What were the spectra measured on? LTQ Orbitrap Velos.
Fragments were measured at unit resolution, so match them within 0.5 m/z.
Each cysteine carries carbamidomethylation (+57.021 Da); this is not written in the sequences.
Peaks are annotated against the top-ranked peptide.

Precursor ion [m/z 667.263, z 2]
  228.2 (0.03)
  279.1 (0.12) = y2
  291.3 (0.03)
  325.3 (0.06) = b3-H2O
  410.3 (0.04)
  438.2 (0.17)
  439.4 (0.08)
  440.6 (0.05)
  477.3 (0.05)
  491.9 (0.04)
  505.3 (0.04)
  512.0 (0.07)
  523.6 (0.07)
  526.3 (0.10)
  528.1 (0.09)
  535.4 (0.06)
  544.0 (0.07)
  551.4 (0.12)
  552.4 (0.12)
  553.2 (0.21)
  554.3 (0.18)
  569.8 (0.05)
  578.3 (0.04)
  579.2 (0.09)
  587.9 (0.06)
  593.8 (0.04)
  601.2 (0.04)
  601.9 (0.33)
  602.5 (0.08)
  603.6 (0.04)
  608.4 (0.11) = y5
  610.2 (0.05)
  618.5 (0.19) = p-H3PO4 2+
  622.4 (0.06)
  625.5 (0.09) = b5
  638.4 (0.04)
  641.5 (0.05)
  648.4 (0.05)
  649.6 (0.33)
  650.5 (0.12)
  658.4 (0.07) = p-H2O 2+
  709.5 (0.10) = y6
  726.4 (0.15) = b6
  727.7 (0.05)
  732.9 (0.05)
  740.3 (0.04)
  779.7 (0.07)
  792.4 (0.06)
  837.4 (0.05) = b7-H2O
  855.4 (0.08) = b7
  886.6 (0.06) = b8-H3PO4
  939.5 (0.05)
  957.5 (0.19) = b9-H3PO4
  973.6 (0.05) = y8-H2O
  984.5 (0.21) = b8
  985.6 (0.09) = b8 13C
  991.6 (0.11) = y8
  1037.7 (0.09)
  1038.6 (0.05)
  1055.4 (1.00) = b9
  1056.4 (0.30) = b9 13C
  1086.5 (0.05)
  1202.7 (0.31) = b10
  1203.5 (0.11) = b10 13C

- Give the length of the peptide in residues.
  It has 11 residues.

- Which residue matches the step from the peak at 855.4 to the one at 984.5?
  Between the peaks lies a gap of 129.1, matching glutamate (E), for which the residue mass is 129.0.

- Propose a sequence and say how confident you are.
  {"DVQS[Phospho]DTEEAFI": 0.95}

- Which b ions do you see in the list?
  b5, b6, b7, b8, b9 and b10.

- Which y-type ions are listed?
  y2, y5, y6 and y8.